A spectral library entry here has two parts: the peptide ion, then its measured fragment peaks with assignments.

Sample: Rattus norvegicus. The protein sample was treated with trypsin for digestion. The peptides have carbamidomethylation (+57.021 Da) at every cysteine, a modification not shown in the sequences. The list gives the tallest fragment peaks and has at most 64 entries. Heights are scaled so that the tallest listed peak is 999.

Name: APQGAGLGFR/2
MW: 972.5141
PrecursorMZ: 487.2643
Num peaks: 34
101.071 355 immonium Q
115.087 298
120.081 90 immonium F
141.102 503 a2
158.092 90 y1-NH3
168.076 40
169.097 221 b2
175.119 238 y1
177.102 54
186.087 70 internal QG
198.123 163 internal PQ-CO
226.118 231 internal PQ
240.097 39
269.123 23
271.176 36
279.145 63 b3-H2O
283.140 102 internal PQG
297.119 67
305.160 53 y2-NH3
354.176 55 b4
362.182 118 y3-NH3
379.208 236 y3
394.213 167
443.231 109 y9-NH3²⁺
451.745 209 y9²⁺
467.223 54
492.293 65 y4
549.313 262 y5
620.350 156 y6
660.346 42 y7-NH3
677.371 999 y7
787.419 91
788.402 355 y8-NH3
805.430 637 y8
Reliability: almost certain, 99%

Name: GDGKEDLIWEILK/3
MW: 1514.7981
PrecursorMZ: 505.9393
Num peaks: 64
101.071 95
102.055 71 immonium E
110.071 73
120.081 261
127.050 272
129.102 879 y1-H2O
130.065 279
130.086 348 y1-NH3
132.080 182
133.060 121
136.075 162
141.102 118
143.118 66
145.060 70 a2
147.112 627 y1
159.091 859 immonium W
170.059 321
173.055 101 b2
175.118 81
183.149 72
186.123 277 internal GK
187.086 66
199.180 140
200.139 113
201.123 60
205.060 64
213.123 71
215.138 151 internal EI-CO
216.101 158
222.087 75
225.101 65
227.065 70 internal ED-H2O
228.134 74
242.185 80 y2-H2O
243.133 135 internal EI
245.075 70 internal ED
260.196 491 y2
283.140 65
285.075 66
288.133 184 internal WE-CO
299.102 150
300.170 108 internal IW
315.165 68 internal GKE
316.128 999 internal WE
336.191 126 y5-NH3²⁺
340.162 155 b4-H2O
344.167 189
373.280 288 y3
412.184 76
429.212 398 internal IWE
430.190 90 internal DGKE
469.202 86 b5-H2O
484.312 98 y4-H2O
487.213 106 b5
502.322 256 y4
541.332 67
542.296 60 internal LIWE
543.269 61
584.229 84 b6-H2O
602.239 312 b6
687.328 87 a7
688.401 500 y5
697.312 122 b7-H2O
715.323 526 b7
Reliability: almost certain, 99%

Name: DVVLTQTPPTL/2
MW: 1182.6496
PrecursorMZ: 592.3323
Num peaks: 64
101.071 44 immonium Q
110.072 26
116.071 31
120.081 49
126.055 65
127.087 67
132.102 157 y1
136.076 126
142.086 52
149.045 36
167.055 94
169.097 39
171.113 147 internal TP-CO
181.097 45 internal TP-H2O
185.165 98 internal VL-CO
187.108 999 a2
187.144 37
195.113 63 internal PP
197.129 28
199.108 230 internal TP
212.103 56 internal TQ-H2O
213.087 50
213.160 79 internal VL
215.103 989 b2
215.139 129 y2-H2O
221.084 30
225.043 31
230.114 113 internal TQ
233.150 132 y2
239.095 241
243.134 28
252.134 25
255.066 38
268.166 34
268.979 54
269.149 62
278.150 76
285.010 520
295.151 31
296.161 146 b3-H2O
296.197 49
299.062 246
303.020 87
312.191 61 y3-H2O
313.149 48
314.134 25
314.171 458 b3
325.187 44
330.202 271 y3
331.158 59
344.977 56
355.070 633
373.081 72
397.208 25 internal TPPT
405.225 229
409.245 272 b4-H2O
415.037 29
418.995 96
426.234 32
427.255 970 b4
444.245 27 internal LTQT
510.291 44 b5-H2O
528.305 70 b5
739.397 32 b7-H2O
Reliability: almost certain, 99%

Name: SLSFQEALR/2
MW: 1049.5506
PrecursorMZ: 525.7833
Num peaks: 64
101.071 76 immonium Q
102.055 45 immonium E
110.071 204
112.087 24 immonium R-NH3
115.087 22
116.016 19
116.071 29
120.081 305 immonium F
128.107 49
129.102 86
130.086 37
136.075 136
147.112 38
155.081 23
157.133 41 internal AL-CO
158.092 48 y1-NH3
159.091 32
161.037 22
165.102 21
171.149 20
173.092 17
173.128 999 a2
175.118 275 y1
183.112 20 b2-H2O
185.128 22 internal AL
201.123 300 b2
207.112 174 internal SF-CO
229.118 28
235.107 38 internal SF
249.159 19
251.149 17
258.108 33 internal QE
270.144 49 b3-H2O
271.175 28 y2-NH3
276.133 27 internal FQ
279.132 19
288.154 28 b3
288.202 31 y2
299.668 19 y5-H2O²⁺
329.144 29 internal QEA
359.239 92 y3
363.165 23 internal SFQ
380.642 29
389.647 20
403.229 23
409.173 20
411.660 36
418.158 21
440.171 38
461.246 18
462.184 26
488.280 94 y4
492.207 20 internal SFQE
574.329 24
598.328 22 y5-H2O
599.311 55 y5-NH3
616.339 160 y5
662.323 18
737.391 31
747.395 27
763.407 101 y6
832.428 18 y7-H2O
835.308 32
850.438 373 y7
Reliability: almost certain, 99%

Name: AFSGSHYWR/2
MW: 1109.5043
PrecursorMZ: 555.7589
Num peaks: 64
102.055 45
110.071 406 immonium H
112.087 28 immonium R-NH3
113.107 28
114.066 31
116.071 31
120.081 999 immonium F
129.102 124
130.086 68
131.081 38
133.043 68
136.075 80 immonium Y
141.102 251
143.117 62
145.060 40 internal SG
147.112 77
156.076 61
158.092 51 y1-NH3
159.112 118
162.022 27
173.128 117
175.118 279 y1
179.048 113
185.092 30
186.123 27
187.107 32
191.117 444 a2
201.123 47
207.112 46 internal FS-CO
213.087 45
217.082 27
219.112 94 b2
223.107 43
225.098 45 internal SH
226.154 26
230.149 36
235.107 28 internal FS
244.165 39
248.160 50
280.095 34
288.202 116
301.129 32 internal HY
331.163 104 y4²⁺
341.157 33
344.172 28 y2-NH3
361.197 80 y2
369.151 59 internal SGSH
403.189 34 y6²⁺
445.182 26 internal GSHY
446.705 63 y7²⁺
504.219 35
514.298 38
524.261 140 y3
532.213 58
601.329 32
661.318 54 y4
714.413 155
748.352 27 y5
805.372 98 y6
829.441 67
874.394 30 y7-H2O
875.387 31
892.403 260 y7
926.491 309
Reliability: almost certain, 99%